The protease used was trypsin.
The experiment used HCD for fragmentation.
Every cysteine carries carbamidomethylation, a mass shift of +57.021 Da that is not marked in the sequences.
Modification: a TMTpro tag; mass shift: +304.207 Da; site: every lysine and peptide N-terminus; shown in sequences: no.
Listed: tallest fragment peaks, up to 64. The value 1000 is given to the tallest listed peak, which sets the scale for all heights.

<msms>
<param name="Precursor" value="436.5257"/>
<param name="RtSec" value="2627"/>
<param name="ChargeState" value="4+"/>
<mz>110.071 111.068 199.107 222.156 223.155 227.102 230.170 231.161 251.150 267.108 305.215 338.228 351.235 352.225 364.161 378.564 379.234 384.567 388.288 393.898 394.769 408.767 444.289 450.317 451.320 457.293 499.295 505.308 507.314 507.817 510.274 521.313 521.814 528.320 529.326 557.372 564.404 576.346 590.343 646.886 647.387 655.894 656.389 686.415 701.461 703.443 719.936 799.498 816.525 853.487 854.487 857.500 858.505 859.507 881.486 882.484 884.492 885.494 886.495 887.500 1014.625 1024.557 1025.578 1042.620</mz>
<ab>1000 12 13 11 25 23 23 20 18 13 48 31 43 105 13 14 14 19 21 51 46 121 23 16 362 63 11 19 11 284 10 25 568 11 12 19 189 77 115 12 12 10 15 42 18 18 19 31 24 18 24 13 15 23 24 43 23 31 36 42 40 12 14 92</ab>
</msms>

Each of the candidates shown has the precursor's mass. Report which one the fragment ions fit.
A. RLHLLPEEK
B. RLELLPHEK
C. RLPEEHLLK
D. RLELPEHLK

Candidate D, RLELPEHLK.

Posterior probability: 99%
Identified fragments:
mz,ion
110.071,imm. H
199.107,internal PE-CO
223.155,internal HL-CO
227.102,internal PE
231.161,b1^2+
251.150,internal HL
267.108,internal EH
305.215,whole tag
351.235,y3^2+
352.225,b3^2+
364.161,internal PEH
393.898,b7^3+
408.767,b4^2+
451.320,y1
457.293,b5^2+
521.814,b6^2+
557.372,b2-NH3
564.404,y2
576.346,y7-H2O^2+
590.343,b7^2+
646.886,b8^2+
647.387,b8^2+ isotope
686.415,b3-NH3
701.461,y3
703.443,b3
799.498,b4-NH3
816.525,b4
1014.625,a6
1042.620,b6